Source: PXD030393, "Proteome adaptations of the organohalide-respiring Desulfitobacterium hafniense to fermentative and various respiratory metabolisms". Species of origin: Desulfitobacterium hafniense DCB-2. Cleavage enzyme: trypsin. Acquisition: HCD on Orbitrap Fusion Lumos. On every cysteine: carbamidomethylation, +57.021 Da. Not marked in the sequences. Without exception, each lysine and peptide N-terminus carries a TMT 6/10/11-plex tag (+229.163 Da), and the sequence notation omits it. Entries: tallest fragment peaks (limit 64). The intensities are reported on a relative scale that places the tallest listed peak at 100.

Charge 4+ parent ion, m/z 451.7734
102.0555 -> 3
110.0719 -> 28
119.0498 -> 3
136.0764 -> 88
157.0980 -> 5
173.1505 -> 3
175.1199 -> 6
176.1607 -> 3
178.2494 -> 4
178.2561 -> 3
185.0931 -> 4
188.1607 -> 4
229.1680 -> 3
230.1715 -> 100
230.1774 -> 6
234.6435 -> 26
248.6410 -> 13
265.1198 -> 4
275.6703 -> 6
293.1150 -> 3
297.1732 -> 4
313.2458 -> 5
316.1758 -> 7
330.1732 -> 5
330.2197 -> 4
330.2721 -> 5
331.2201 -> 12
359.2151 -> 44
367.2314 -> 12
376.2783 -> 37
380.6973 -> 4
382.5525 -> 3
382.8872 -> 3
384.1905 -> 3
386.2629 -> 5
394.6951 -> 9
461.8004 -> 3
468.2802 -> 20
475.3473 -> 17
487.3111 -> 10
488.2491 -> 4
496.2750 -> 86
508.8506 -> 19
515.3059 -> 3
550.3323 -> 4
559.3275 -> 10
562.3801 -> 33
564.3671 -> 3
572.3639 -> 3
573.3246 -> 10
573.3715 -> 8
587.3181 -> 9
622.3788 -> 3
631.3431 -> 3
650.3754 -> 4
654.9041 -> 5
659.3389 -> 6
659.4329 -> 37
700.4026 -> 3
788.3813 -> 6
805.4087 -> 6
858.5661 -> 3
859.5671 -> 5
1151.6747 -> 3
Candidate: EHYEKPSVK (very high, 99%)
Modified residues: only the fixed ones
Theoretical neutral mass: 1803.0499 Da
Precursor error: +8.1 ppm
Matched intensity: 79%
Bond coverage: 8 of 8
Source protein: Small ribosomal subunit protein bS21 (rpsU, B8FUM7)
Location: 36-44
Neutral mass: 1803.064 Da
Peak labels: 376.28: y_1 | 475.35: y_2 | 562.38: y_3 | 659.43: y_4 | 330.22: y_4++ | 508.85: y_5++ | 573.37: y_6++ | 654.90: y_7++ | 359.22: b_1 | 496.28: b_2 | 248.64: b_2++ | 659.34: b_3 | 330.17: b_3++ | 788.38: b_4 | 394.70: b_4++ | 573.32: b_5++ | 382.55: b_5+++ | 564.37: y_6-H2O++ | 331.22: a_1 | 468.28: a_2 | 631.34: a_3 | 157.10: PS-CO internal | 185.09: PS internal | 265.12: YE-CO internal | 293.12: YE internal | 487.31: EK internal | 650.38: YEK internal | 102.06: immonium E | 110.07: immonium H | 136.08: immonium Y | 230.17: intact tag | 382.89: b_5+++ 13C